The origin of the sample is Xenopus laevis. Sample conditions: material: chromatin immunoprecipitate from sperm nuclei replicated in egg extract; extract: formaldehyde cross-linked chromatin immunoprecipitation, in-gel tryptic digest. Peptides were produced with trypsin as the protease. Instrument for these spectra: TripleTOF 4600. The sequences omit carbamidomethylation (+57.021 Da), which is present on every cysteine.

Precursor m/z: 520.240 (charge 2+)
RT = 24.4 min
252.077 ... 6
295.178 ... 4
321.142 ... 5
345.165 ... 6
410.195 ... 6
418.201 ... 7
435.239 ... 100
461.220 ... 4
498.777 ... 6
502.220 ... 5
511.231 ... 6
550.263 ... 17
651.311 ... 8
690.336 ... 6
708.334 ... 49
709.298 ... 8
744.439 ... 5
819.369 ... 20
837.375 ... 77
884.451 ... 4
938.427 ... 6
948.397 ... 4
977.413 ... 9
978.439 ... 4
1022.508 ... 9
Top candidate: TTEGTDPYR
Confidence in the match: firm
Mods: none
Theoretical neutral mass: 1038.4618 Da
Bonds covered: 6 of 8
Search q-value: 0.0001
Neutral mass: 1038.465 Da
Order not shown by the fragments: P7-R9
What each peak is: y3+ (435.239) | prec-H2O++ (511.231) | y4+ (550.263) | y5+ (651.311) | y6+ (708.334) | y7-H2O+ (819.369) | y7+ (837.375) | y8+ (938.427)